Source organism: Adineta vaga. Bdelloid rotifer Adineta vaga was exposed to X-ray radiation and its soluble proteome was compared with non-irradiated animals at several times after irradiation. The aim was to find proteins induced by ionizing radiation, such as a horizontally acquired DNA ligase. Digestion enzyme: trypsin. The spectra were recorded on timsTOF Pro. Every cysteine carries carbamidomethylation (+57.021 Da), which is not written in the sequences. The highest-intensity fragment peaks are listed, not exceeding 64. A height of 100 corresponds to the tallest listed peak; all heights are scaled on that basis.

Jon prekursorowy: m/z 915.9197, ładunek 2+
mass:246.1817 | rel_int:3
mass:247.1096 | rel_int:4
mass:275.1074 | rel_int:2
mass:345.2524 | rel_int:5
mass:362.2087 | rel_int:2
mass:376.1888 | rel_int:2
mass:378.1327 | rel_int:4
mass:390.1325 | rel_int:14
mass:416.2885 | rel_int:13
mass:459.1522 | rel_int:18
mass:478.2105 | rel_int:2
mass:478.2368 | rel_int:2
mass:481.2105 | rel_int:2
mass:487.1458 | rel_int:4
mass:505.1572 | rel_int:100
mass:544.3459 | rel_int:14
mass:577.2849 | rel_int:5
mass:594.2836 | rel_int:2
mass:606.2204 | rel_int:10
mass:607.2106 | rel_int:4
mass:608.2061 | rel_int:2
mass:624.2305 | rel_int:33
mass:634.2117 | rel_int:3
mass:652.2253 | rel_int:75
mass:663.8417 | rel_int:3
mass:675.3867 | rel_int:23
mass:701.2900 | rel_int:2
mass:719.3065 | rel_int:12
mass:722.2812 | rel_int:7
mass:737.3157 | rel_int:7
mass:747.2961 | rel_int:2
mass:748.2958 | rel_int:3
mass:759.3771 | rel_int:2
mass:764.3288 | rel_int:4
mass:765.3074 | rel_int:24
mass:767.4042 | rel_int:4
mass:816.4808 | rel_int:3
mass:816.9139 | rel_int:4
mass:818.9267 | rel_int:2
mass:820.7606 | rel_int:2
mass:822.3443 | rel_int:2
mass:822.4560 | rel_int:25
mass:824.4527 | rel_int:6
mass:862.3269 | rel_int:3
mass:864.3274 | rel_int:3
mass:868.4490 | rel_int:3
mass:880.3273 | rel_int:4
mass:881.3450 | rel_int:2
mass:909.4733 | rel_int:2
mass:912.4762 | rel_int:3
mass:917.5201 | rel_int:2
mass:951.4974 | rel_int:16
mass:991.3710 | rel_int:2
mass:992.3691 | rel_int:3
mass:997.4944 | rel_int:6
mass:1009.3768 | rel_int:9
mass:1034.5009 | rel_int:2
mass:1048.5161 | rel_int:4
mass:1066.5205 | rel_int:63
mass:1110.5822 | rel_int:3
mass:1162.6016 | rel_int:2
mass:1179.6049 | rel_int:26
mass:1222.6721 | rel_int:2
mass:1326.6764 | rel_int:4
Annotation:
b4 505.1572
b5 652.2253
y9 1066.5205
a5 624.2305
y10 1179.6049
y7 822.4560
b6 765.3074
y6 675.3867
y8 951.4974
b3 390.1325
y5 544.3459
y4 416.2885
b8 1009.3768
a6 737.3157
y3 345.2524
DDF internal 378.1327
y9-H2O 1048.5161
a2 247.1096
y11 1326.6764
b4-H2O 487.1458
b7 880.3273
y11^2 663.8417
y2 246.1817
b5-H2O 634.2117
b8-H2O+i 992.3691
b7-H2O 862.3269
DFI internal 376.1888
b8-H2O 991.3710
b2 275.1074
b6-H2O 747.2961
FMQA internal 478.2105
Top candidate: [-18.0106]-EYDDFIDEFMQAVVK
Estimated confidence: more likely than not
Observed mass: 1829.825 Da